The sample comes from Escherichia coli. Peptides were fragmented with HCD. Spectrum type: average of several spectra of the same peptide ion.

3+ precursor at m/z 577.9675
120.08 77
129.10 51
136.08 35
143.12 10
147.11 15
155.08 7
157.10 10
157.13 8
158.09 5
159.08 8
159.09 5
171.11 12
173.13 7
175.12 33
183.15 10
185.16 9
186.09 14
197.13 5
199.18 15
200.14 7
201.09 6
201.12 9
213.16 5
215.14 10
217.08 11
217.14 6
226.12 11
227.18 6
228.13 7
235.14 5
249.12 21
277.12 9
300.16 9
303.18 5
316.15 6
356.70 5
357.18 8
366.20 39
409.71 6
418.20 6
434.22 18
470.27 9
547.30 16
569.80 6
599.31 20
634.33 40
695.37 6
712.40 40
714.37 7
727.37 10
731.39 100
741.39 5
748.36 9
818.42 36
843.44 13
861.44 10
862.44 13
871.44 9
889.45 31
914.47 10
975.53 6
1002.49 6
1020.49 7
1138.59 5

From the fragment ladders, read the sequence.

The uncharged mass of the precursor at m/z 577.9675 (3+) is 1730.881 Da.

y ladder, read from the C-terminal end, beginning with water plus a proton (19.018):
y1 175.12: +156.10 = R
y2 303.18: +128.06 = Q
y3 434.22: +131.04 = M
y4 547.30: +113.08 = L/I
y5 634.33: +87.03 = S
y6 731.39: +97.06 = P
y7 818.42: +87.03 = S
y8 889.45: +71.03 = A
y9 1020.49: +131.04 = M
From the final y ion to the full peptide (MH+): 711.40 = residues left unassigned

b ladder from the N-terminus, baseline proton = 1.007:
b(n) 470.27: +469.26 = residues left unassigned
b(n) 599.31: +129.04 = E
b(n) 712.40: +113.09 = L/I
b(n) 843.44: +131.04 = M
b(n) 914.47: +71.03 = A

These singly charged ions give only part of the sequence: [gap 469.26]ELMASPSLMQR. Read L as L or I.

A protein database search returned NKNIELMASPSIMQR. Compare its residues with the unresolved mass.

469.26 Da is NKNI, whose residues add up to 469.265.
Calculated mass 1730.881 Da; observed 1730.881 Da.

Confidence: near certain
Labelled peaks:
| m/z | ion |
|---|---|
| 731.39 | y6 |
| 634.33 | y5 |
| 712.40 | b6 |
| 366.20 | y6++ |
| 818.42 | y7 |
| 175.12 | y1 |
| 889.45 | y8 |
| 599.31 | b5 |
| 434.22 | y3 |
| 547.30 | y4 |
| 843.44 | b7 |
| 226.12 | b2-NH3 |
| 914.47 | b8 |
| 300.16 | b5++ |
| 201.12 | int. SI |
| 470.27 | b4 |
| 871.44 | y8-H2O |
| 357.18 | int. NIE |
| 159.08 | int. AS |
| 228.13 | int. NI |
| 173.13 | int. SI-CO |
| 1020.49 | y9 |
| 200.14 | int. NI-CO |
| 695.37 | b6-NH3 |
| 1002.49 | y9-H2O |
| 409.71 | y7++ |
| 158.09 | y1-NH3 |
| 356.70 | b6++ |
| 303.18 | y2 |